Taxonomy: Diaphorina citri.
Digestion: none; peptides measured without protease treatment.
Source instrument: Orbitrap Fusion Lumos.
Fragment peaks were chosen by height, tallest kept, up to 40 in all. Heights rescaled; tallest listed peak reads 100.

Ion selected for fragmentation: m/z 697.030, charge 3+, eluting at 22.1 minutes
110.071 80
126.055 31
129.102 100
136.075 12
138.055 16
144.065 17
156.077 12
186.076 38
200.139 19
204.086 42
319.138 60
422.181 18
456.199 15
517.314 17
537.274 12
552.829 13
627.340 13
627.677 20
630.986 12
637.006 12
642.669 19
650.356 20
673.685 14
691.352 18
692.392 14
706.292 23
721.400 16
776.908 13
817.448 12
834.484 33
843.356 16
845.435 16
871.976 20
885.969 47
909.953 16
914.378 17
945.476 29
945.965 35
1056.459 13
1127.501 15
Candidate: AKAEHLAIKAAAAHSYHHY
Estimated probability: 99%
Molecular formula: C95H141N29O25 | Backbone bonds with an ion: 15 of 18 | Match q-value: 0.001 | Taxon: Diaphorina citri | Precursor neutral mass: 2088.068 Da | Residues the ladder does not order: A1-K2, S15-Y16, H18-Y19
Fragment ions:
imm. H: 110.071
imm. Y: 136.075
b2: 200.139
y2: 319.138
y6++: 422.181
y3: 456.199
b10++: 517.314
b5: 537.274
b11++: 552.829
b6: 650.356
p-NH3+++: 691.352
b14++: 692.392
y5: 706.292
b7: 721.400
y14++: 776.908
b16++: 817.448
b8: 834.484
y6: 843.356
y15++: 845.435
b17++: 885.969
y16++: 909.953
y7: 914.378
y17++: 945.476
y9: 1056.459
y10: 1127.501